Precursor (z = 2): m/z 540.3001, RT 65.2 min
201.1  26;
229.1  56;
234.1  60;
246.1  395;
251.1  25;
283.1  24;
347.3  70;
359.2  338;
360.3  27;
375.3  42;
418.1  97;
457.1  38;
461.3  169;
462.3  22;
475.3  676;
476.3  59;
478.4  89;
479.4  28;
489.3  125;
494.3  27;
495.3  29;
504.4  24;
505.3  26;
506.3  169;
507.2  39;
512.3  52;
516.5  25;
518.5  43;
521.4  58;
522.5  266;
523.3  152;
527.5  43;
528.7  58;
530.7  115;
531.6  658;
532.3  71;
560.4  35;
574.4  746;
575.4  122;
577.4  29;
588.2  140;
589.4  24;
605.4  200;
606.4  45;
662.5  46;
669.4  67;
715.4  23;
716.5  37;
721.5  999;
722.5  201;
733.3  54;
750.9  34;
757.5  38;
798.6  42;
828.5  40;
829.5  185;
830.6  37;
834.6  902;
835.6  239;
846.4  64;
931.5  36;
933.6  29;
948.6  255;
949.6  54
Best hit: MNLFVGALSK [99%]
Mods: none
Molecular formula: C49H82N12O13S
Monoisotopic mass: 1078.5845 Da
Share of listed intensity explained: 81%
Protein: Isoleucine--tRNA ligase (ileS, Q182V2)
Location: 881-890
Organism: Clostridioides difficile
Observed mass: 1078.586 Da
Order not fixed by the main ion series: none
Ions assigned:
201.1  26 [unknown];
229.1  56 [b2-NH3+];
234.1  60 [y2+];
246.1  395 [b2+];
251.1  25 [unknown];
283.1  24 [unknown];
347.3  70 [y3+];
359.2  338 [b3+];
360.3  27 [b3+ iso1];
375.3  42 [unknown];
418.1  97 [unknown];
457.1  38 [unknown];
461.3  169 [unknown];
462.3  22 [unknown];
475.3  676 [y5+];
476.3  59 [y5+ iso1];
478.4  89 [a4+];
479.4  28 [unknown];
489.3  125 [b4-NH3+];
494.3  27 [unknown];
495.3  29 [unknown];
504.4  24 [unknown];
505.3  26 [unknown];
506.3  169 [b4+];
507.2  39 [b4+ iso1];
512.3  52 [unknown];
516.5  25 [unknown];
518.5  43 [unknown];
521.4  58 [unknown];
522.5  266 [unknown];
523.3  152 [unknown];
527.5  43 [unknown];
528.7  58 [unknown];
530.7  115 [unknown];
531.6  658 [parent-H2O++];
532.3  71 [unknown];
560.4  35 [unknown];
574.4  746 [y6+];
575.4  122 [y6+ iso1];
577.4  29 [a5+];
588.2  140 [b5-NH3+];
589.4  24 [b5-NH3+ iso1];
605.4  200 [b5+];
606.4  45 [b5+ iso1];
662.5  46 [b6+];
669.4  67 [unknown];
715.4  23 [b7-H2O+];
716.5  37 [b7-NH3+];
721.5  999 [y7+];
722.5  201 [y7+ iso1];
733.3  54 [b7+];
750.9  34 [unknown];
757.5  38 [unknown];
798.6  42 [unknown];
828.5  40 [b8-H2O+];
829.5  185 [b8-NH3+];
830.6  37 [b8-NH3+ iso1];
834.6  902 [y8+];
835.6  239 [y8+ iso1];
846.4  64 [b8+];
931.5  36 [unknown];
933.6  29 [b9+];
948.6  255 [y9+];
949.6  54 [y9+ iso1]

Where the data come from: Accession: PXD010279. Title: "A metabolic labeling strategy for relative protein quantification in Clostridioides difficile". The sample derives from Clostridioides difficile 630. Sample details: strain: 630Δerm; material: cells; extract: cytosolic protein fraction; medium: brain heart infusion (BHI) complex medium; time: late exponential phase; internal standard: 15N-labelled cells grown on 15N-CDCM. Proteolysis: trypsin. Acquired on LTQ Orbitrap Velos with CID. Fragment m/z values are accurate only to about 0.5.